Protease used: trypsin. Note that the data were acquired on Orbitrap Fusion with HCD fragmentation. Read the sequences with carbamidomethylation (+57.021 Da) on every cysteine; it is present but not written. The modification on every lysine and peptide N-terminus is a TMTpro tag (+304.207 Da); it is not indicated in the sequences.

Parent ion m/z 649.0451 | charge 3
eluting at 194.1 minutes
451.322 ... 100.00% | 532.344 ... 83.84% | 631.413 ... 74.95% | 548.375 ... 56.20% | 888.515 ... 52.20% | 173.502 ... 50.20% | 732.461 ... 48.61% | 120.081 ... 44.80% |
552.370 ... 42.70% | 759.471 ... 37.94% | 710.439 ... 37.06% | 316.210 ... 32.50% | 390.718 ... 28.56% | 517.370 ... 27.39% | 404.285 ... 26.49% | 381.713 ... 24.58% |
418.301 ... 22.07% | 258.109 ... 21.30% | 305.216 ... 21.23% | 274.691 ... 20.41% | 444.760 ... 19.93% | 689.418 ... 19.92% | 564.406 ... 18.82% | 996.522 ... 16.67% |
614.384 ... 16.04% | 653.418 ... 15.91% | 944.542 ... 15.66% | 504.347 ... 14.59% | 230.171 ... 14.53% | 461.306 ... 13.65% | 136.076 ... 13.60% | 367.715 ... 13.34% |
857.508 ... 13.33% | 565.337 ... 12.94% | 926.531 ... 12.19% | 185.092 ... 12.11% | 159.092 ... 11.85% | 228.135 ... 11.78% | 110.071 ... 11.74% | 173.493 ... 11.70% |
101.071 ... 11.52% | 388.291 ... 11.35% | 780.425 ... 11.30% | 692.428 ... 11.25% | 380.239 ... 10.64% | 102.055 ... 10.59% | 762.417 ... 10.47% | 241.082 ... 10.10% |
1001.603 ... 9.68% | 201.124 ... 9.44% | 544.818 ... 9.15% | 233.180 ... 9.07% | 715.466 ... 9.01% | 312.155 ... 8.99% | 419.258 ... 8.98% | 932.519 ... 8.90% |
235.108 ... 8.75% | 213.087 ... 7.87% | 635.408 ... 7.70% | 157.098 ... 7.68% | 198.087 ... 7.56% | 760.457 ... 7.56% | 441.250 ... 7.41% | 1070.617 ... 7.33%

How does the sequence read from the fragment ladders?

The neutral mass is 1944.113 Da for the 3+ precursor at m/z 649.0451.

y-ion series, C-terminus onward, starting at 19.018 (water plus a proton):
y1 451.322: +432.304 = K(+304.21)
y2 552.370: +101.048 = T
y3 653.418: +101.048 = T
y4 710.439: +57.021 = G
y5 857.508: +147.069 = F
y6 944.542: +87.034 = S
Last y ion to whole peptide (MH+): 1000.58 = an unassigned stretch

b series (read from the N-terminus; start 1.007, a proton):
b 532.344: +531.337 = possibly A + R, or L/I + N, or Q + V, after taking off the terminal +304.21 (order not shown)
b 631.413: +99.069 = V
b 759.471: +128.058 = Q
b 888.515: +129.044 = E
b 1001.603: +113.088 = L/I

Partial sequence: (531.337 Da)VQELSFGTTK. Any L could be I.

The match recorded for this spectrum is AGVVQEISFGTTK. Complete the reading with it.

531.337: (tmtpro)-AGV, 531.334 by calculation
Its calculated mass is 1944.118 Da, and the precursor gives 1944.113.

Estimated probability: 99%
Assignments: 101.07 is imm. Q | 102.06 is imm. E | 120.08 is imm. F | 157.10 is internal-GV | 201.12 is internal-IS | 228.14 is internal-VQ | 235.11 is internal-SF | 258.11 is internal-QE | 305.22 is tag ion | 451.32 is y1 | 504.35 is a3 | 532.34 is b3 | 552.37 is y2 | 631.41 is b4 | 635.41 is y3-H2O | 653.42 is y3 | 692.43 is y4-H2O | 710.44 is y4 | 759.47 is b5 | 857.51 is y5 | 888.52 is b6 | 926.53 is y6-H2O | 944.54 is y6 | 1001.60 is b7 | 1070.62 is b8-H2O